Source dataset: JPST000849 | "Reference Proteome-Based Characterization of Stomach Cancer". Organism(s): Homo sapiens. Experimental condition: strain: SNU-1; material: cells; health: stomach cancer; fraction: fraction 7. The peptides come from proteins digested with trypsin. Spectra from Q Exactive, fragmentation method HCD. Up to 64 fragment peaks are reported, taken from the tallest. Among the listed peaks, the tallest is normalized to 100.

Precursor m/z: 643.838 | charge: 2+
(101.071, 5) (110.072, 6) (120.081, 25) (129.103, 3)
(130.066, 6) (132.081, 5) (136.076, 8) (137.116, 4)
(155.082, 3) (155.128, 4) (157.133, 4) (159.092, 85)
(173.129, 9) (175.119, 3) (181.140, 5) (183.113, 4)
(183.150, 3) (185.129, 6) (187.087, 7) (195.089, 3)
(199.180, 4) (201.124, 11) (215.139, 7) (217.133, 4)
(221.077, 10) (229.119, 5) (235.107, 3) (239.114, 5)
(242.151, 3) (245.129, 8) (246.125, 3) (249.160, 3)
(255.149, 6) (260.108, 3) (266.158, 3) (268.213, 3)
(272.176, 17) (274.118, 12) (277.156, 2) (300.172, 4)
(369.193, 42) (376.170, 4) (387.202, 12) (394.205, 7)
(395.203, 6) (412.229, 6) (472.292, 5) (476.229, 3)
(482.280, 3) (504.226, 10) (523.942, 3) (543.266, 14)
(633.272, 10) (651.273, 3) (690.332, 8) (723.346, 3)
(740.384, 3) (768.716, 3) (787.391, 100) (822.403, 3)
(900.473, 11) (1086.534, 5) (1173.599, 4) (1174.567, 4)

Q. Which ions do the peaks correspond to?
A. 787.391 [y6] | 159.092 [imm W] | 369.193 [b3-18] | 120.081 [imm F] | 272.176 [int(WI-28)] | 543.266 [y4] | 387.202 [b3] | 274.118 [int(SW)] | 201.124 [b2] | 900.473 [y7] | 633.272 [int(PFMQE)] | 504.226 [int(PFMQ)] | 173.129 [a2] | 690.332 [y5] | 245.129 [int(PF)] | 394.205 [y6^2] | 395.203 [y3-17] | 412.229 [y3] | 1086.534 [y8] | 101.071 [imm Q] | 217.133 [int(PF-28)] | 155.128 [y1] | 183.113 [b2-18] | 376.170 [int(PFM)] | 1173.599 [y9] | 300.172 [int(WI)] | 137.116 [y1-18] | 482.280 [b4-18] | 246.125 [int(SW-28)] | 266.158 [y2-18] | 260.108 [int(MQ)]

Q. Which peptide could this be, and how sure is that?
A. ISWIPFMQEK(+8)
Match probability: 0.99

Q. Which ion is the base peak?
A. m/z 787.391: y6, the last 6 residues (PFMQEK), charge 1+.

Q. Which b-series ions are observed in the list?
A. b2 and b3.